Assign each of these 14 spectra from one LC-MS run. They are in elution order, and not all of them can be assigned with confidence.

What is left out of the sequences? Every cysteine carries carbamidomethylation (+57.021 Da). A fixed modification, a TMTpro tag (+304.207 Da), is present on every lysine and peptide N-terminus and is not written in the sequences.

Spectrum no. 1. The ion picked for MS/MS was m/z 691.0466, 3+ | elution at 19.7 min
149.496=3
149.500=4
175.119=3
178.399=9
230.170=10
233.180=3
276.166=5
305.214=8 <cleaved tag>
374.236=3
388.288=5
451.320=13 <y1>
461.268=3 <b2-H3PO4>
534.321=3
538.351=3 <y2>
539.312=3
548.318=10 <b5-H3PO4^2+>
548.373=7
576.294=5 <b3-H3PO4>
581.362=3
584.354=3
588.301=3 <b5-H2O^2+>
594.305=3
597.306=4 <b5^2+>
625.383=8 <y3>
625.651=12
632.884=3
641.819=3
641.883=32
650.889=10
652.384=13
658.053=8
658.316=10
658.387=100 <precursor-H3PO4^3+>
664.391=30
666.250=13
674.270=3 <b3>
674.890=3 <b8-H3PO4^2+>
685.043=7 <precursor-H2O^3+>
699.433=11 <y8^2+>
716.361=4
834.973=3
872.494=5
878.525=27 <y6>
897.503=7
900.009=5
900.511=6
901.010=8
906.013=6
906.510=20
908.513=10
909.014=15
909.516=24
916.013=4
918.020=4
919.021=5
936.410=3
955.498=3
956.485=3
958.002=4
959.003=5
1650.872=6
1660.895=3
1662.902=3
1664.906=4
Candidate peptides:
  S[+79.9663]SDSKPGVSSK, fair, 80%
  SS[+79.9663]DSKPGVSSK, speculative, 15%
Protein match: FMR1-interacting protein NUFIP2 (NUFIP2, Q7Z417)

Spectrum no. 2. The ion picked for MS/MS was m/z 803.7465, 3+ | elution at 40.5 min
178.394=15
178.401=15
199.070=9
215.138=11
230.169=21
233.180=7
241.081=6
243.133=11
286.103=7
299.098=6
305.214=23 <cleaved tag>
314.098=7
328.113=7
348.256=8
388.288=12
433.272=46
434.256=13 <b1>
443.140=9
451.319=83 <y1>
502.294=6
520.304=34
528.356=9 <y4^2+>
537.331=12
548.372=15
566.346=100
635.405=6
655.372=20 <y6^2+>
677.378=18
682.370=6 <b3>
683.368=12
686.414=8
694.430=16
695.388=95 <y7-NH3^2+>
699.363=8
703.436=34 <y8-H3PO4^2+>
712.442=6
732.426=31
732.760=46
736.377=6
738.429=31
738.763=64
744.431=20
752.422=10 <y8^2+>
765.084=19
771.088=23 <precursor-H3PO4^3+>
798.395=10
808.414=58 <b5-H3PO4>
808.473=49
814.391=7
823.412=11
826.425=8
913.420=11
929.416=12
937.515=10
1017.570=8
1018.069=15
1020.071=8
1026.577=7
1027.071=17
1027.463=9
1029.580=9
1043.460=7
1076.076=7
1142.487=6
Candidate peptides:
  EFTGS[+79.9663]PPSS[+79.9663]ATKK, tentative, 50%
  EFTGS[+79.9663]PPS[+79.9663]SATKK, tentative, 45%
Protein match: TBC1 domain family member 5 (TBC1D5, Q92609)

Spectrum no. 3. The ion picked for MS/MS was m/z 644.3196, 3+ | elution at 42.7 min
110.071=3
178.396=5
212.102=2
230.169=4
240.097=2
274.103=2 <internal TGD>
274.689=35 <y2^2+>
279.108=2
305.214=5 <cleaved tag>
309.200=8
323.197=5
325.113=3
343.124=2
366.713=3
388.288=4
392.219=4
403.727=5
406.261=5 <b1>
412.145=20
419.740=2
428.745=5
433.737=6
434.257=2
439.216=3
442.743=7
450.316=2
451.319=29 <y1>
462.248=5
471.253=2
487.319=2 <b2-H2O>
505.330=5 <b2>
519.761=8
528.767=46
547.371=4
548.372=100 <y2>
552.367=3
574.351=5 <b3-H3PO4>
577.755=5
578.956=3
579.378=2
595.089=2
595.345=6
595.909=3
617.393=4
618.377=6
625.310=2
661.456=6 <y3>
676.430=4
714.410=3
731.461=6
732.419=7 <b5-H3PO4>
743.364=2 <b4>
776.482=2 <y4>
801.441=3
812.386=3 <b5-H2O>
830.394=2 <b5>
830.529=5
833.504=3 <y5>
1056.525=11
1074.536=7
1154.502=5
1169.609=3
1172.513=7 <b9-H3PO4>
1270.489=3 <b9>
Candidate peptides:
  TVS[+79.9663]ASS[+79.9663]TGDLPK, fair, 65%
  TVS[+79.9663]ASST[+79.9663]GDLPK, speculative, 30%
Protein match: SRSF protein kinase 2 (SRPK2, P78362)

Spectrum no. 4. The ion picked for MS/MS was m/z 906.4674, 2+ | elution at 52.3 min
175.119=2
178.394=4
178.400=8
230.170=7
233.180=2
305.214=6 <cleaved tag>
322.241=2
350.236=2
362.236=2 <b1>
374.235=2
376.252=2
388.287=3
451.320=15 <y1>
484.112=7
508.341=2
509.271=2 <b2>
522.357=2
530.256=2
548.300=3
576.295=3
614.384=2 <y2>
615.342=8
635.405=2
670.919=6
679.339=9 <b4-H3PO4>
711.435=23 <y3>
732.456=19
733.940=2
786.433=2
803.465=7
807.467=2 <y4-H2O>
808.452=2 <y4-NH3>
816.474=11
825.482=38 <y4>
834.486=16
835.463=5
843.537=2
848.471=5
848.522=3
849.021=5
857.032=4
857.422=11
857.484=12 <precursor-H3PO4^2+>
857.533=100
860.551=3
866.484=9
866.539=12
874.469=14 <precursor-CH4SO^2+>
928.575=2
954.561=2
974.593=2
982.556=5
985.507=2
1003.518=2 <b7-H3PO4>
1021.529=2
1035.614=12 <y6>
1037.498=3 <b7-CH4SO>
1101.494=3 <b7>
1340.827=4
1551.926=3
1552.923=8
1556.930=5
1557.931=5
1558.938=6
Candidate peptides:
  GM[+15.9949]TS[+79.9663]PINPYK, good, 90%
  GM[+15.9949]T[+79.9663]SPINPYK, speculative, 10%
Theoretical neutral mass: 1810.9186 Da | Precursor error: +0.9 ppm | Protein match: Zinc finger E-box-binding homeobox 2 (ZEB2, O60315)

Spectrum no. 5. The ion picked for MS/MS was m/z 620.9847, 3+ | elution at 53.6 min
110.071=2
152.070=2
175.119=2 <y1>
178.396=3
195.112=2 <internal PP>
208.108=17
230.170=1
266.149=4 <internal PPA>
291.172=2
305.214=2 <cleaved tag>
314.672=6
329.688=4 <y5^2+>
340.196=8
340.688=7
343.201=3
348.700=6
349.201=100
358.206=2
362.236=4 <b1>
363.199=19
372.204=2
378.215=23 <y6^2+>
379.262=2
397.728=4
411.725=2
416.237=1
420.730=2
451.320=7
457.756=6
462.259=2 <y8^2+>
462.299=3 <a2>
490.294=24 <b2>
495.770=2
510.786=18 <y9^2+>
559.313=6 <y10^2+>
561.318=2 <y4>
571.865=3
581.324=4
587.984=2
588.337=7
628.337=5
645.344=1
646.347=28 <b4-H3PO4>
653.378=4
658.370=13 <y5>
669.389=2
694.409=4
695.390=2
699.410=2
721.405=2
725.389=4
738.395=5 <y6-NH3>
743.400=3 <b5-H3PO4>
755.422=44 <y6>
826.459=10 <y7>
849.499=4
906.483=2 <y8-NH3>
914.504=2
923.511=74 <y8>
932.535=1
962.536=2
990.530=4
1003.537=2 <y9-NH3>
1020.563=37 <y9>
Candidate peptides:
  GQSS[+79.9663]PPPAPPICLR, fair, 75%
  GQS[+79.9663]SPPPAPPICLR, speculative, 20%
Protein match: WD repeat-containing protein 62 (WDR62, O43379)

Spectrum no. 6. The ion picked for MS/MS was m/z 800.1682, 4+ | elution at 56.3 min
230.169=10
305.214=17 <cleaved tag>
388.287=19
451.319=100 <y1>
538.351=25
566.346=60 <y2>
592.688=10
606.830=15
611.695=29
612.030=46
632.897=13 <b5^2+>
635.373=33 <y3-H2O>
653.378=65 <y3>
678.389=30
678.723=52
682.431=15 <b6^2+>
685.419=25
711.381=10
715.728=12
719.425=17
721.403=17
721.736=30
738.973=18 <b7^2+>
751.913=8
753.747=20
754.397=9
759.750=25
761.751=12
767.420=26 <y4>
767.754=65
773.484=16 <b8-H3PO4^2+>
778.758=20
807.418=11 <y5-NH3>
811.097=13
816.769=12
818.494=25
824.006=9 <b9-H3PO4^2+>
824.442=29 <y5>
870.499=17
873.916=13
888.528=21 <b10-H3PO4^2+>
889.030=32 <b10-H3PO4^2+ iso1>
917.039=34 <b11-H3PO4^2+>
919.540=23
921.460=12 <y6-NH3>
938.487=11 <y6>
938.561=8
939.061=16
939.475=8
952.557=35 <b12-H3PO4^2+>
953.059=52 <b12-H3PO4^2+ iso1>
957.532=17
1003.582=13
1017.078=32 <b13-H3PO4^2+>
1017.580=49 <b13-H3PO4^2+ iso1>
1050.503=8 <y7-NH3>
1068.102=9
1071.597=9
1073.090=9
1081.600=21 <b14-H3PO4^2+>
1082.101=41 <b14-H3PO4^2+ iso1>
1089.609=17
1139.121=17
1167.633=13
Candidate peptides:
  RKLEEVLS[+79.9663]TEGAEENGNSDK, good, 90%
  RKLEEVLST[+79.9663]EGAEENGNSDK, speculative, 5%
Theoretical neutral mass: 3196.6435 Da | Precursor error: +0.1 ppm | Protein match: Protein phosphatase 1G (PPM1G, O15355)

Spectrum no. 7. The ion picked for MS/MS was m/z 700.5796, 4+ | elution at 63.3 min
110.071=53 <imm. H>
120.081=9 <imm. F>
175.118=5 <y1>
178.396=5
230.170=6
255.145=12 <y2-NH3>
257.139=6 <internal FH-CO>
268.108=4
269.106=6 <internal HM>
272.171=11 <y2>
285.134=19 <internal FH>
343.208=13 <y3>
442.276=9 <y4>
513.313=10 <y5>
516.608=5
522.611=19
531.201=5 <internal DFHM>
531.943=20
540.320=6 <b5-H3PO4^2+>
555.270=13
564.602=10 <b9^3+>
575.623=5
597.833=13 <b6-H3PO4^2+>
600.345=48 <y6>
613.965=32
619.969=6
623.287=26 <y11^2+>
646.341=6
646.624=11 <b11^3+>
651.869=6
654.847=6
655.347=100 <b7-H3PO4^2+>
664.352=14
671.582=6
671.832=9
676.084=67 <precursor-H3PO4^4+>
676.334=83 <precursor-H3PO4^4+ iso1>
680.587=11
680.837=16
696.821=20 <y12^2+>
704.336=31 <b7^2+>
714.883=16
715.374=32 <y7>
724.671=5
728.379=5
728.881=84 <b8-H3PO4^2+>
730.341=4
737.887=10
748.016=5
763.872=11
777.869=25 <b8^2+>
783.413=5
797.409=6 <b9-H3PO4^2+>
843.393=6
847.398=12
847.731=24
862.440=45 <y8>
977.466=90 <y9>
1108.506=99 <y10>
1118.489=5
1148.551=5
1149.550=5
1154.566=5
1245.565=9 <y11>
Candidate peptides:
  S[+79.9663]KGESDDFHMDFDSAVAPR, fair, 70%
  SKGES[+79.9663]DDFHMDFDSAVAPR, speculative, 25%
Protein match: DNA topoisomerase 2-alpha (TOP2A, P11388)

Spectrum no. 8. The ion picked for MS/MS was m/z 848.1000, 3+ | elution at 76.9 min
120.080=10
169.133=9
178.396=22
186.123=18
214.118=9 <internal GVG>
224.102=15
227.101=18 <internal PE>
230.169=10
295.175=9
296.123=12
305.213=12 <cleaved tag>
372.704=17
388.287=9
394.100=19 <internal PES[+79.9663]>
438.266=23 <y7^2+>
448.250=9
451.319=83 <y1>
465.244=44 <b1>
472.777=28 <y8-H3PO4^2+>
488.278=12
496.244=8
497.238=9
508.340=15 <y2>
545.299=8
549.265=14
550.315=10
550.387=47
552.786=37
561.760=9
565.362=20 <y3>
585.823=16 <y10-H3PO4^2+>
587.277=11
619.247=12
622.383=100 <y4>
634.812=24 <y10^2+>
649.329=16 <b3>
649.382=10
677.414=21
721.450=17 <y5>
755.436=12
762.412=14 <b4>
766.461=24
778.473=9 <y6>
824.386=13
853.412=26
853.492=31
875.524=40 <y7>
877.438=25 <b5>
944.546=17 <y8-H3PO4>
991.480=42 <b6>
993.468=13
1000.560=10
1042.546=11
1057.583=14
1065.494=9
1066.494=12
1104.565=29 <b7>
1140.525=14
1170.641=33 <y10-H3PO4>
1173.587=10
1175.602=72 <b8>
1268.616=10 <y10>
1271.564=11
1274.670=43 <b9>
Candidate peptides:
  CPSLDNLAVPES[+79.9663]PGVGGGK, firm, 99%
Theoretical neutral mass: 2541.2795 Da | Precursor error: -0.5 ppm | Protein match: Histone-lysine N-methyltransferase 2D (KMT2D, O14686)

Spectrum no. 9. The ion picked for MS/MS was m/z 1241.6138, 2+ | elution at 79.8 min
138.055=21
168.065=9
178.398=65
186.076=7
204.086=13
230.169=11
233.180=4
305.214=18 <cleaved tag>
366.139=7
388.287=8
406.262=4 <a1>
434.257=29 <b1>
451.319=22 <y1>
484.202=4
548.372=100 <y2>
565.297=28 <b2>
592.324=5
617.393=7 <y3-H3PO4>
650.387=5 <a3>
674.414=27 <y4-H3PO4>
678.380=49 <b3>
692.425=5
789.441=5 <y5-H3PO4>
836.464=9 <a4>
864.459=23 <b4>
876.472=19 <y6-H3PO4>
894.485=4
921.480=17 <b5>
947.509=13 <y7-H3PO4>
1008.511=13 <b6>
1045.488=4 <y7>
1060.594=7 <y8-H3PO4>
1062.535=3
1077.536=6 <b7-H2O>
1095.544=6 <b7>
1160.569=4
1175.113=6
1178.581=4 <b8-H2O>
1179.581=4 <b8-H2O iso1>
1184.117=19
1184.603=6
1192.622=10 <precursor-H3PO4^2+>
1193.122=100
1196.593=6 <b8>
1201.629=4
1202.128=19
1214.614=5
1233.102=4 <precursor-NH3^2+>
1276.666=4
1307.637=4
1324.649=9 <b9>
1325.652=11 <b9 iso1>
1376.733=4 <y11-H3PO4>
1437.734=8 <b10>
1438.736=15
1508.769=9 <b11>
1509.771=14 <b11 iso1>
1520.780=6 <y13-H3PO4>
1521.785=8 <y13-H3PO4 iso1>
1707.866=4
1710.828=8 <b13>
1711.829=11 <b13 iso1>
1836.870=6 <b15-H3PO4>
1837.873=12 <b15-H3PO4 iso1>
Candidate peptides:
  EMLWGSSTQLASDGS[+79.9663]PK, firm, 99%
Theoretical neutral mass: 2481.2108 Da | Precursor error: +0.9 ppm | Protein match: Dedicator of cytokinesis protein 11 (DOCK11, Q5JSL3)

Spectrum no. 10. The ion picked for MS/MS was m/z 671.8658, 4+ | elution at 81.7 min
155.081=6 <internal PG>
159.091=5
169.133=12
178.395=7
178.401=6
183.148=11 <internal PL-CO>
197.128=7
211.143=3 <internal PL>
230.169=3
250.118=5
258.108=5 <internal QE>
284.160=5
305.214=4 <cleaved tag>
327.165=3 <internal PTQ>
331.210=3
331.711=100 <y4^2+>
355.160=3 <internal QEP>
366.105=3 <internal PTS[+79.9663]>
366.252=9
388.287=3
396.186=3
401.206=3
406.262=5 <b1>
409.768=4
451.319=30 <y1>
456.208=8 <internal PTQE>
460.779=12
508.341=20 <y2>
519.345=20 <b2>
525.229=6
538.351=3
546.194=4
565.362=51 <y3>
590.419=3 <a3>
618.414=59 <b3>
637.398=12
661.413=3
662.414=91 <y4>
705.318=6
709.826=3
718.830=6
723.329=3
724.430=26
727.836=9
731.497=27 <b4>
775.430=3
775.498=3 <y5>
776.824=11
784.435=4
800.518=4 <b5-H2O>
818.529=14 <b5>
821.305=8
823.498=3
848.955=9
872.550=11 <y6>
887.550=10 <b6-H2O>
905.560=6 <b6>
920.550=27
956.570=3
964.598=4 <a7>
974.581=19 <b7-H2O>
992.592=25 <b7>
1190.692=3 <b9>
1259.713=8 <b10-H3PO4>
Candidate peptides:
  TLVLSSSPTS[+79.9663]PTQEPLPGGK, good, 90%
  TLVLSSSPTSPT[+79.9663]QEPLPGGK, speculative, 10%
Theoretical neutral mass: 2683.4331 Da | Precursor error: +0.4 ppm | Protein match: Rab-3A-interacting protein (RAB3IP, Q96QF0)

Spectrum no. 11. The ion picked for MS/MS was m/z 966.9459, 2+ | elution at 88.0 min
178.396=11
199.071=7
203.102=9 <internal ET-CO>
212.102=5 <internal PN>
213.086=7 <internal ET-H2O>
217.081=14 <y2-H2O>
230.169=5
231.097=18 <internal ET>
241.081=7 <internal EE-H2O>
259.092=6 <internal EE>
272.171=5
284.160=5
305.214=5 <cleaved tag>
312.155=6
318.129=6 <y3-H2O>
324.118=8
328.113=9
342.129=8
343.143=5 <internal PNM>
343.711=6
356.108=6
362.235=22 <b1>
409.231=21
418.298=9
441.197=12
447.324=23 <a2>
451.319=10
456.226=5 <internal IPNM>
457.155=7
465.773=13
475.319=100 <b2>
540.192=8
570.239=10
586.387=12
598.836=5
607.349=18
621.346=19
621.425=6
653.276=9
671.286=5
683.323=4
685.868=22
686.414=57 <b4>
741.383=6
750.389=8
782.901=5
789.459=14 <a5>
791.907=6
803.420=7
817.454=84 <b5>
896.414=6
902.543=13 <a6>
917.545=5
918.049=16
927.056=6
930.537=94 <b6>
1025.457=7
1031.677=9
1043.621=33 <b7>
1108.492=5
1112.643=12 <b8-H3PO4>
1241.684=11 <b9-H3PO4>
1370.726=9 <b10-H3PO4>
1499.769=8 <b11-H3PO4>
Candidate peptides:
  GIPNMLLS[+79.9663]EEETES, firm, 99%
Theoretical neutral mass: 1931.8760 Da | Precursor error: +0.7 ppm | Protein match: Multifunctional methyltransferase subunit TRM112-like protein (TRMT112, Q9UI30)

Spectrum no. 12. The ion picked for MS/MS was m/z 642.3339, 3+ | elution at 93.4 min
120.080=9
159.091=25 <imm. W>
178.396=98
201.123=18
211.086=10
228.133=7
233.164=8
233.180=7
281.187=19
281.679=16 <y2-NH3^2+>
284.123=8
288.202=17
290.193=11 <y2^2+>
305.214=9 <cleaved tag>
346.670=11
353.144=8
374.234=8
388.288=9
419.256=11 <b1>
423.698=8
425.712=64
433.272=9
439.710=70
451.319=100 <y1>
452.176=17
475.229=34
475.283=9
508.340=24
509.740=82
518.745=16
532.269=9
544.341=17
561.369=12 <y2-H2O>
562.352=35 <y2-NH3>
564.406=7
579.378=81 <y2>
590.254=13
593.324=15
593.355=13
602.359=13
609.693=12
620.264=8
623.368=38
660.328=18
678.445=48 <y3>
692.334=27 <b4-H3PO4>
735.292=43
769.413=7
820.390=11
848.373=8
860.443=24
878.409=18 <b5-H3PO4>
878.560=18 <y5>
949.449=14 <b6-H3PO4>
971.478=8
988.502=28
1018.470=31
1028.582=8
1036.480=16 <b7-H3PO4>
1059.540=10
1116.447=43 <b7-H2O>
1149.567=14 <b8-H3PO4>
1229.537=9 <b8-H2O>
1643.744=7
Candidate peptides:
  NM[+15.9949]GS[+79.9663]WASLVQK, firm, 99%
Theoretical neutral mass: 1923.9775 Da | Precursor error: +1.2 ppm | Protein match: Bromodomain-containing protein 4 (BRD4, O60885)

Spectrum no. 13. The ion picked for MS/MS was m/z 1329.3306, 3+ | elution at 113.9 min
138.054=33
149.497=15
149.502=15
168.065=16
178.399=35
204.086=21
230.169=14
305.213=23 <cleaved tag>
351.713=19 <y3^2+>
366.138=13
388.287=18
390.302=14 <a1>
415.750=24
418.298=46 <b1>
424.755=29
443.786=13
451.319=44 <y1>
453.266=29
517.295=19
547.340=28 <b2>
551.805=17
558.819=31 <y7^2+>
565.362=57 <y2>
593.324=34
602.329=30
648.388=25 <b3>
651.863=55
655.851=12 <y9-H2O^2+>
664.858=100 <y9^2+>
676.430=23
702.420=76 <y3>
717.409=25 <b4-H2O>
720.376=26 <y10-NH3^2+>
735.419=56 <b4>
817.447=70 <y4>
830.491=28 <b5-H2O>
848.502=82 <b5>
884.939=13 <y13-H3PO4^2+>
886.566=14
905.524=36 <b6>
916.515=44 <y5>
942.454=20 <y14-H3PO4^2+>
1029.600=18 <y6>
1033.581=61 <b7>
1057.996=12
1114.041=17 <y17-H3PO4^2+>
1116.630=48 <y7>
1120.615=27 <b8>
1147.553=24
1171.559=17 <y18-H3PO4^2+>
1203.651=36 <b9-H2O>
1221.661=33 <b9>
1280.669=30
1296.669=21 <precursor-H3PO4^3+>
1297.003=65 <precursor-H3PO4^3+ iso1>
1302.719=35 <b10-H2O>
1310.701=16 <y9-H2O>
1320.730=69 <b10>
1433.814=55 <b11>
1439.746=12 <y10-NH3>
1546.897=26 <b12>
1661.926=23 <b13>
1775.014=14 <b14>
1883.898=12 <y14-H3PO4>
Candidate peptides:
  IETSIGQSTVIIDLTEDS[+79.9663]NEQPDSLVDHNK, firm, 98%
Theoretical neutral mass: 3984.9702 Da | Precursor error: -0.1 ppm | Protein match: Chromatin assembly factor 1 subunit A (CHAF1A, Q13111)

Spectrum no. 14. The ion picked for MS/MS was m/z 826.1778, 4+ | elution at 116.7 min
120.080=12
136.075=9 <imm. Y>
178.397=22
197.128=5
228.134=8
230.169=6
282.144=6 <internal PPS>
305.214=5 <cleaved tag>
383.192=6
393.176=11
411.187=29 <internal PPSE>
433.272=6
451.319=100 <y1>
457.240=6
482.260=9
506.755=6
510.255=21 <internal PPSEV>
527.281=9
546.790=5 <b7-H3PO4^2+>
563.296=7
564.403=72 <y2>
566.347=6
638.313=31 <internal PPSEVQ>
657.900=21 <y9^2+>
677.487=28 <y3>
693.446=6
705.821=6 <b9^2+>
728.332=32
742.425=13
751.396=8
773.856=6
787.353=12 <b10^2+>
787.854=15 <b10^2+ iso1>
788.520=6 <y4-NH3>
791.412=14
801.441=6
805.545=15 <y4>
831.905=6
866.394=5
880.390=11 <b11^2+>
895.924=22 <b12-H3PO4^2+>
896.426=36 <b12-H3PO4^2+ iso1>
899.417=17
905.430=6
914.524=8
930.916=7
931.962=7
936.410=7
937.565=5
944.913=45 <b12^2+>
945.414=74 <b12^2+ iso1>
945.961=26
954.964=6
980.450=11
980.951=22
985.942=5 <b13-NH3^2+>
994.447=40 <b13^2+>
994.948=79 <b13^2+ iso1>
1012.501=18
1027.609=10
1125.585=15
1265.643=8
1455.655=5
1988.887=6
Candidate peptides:
  NLGYRDS[+79.9663]GYYWEVPPSEVQLLK, fair, 70%
  NLGY[+79.9663]RDSGYYWEVPPSEVQLLK, speculative, 10%
  NLGYRDSGY[+79.9663]YWEVPPSEVQLLK, speculative, 5%
Protein match: Serine/threonine-protein kinase A-Raf (ARAF, P10398)

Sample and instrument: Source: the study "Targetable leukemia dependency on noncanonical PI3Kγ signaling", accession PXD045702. The biological source of the sample is Homo sapiens. Conditions of this sample: extract: phosphopeptide enrichment (Fe-NTA). The sample was digested using trypsin. Instrument and fragmentation method: Orbitrap Fusion Lumos, HCD.